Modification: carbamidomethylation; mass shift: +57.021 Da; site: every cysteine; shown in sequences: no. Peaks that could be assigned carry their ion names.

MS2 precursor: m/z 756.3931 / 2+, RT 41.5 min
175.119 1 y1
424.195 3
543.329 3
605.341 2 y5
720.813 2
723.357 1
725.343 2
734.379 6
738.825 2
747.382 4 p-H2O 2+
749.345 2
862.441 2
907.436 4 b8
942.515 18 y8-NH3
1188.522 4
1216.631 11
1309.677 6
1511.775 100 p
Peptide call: (pyro)-QGPWTPTRPGYLR
ID confidence: 0.60
Next best: -
Precursor neutral mass: 1510.772 Da

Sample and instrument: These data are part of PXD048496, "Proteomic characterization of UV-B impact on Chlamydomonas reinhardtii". The sample originates from Chlamydomonas reinhardtii. Experimental condition: material: cells, membrane-enriched pellet; treatment: UV-B; time: 16 h; medium: High Salt Medium. Protein cleavage by trypsin. Tandem mass spectra were obtained on Q Exactive HF.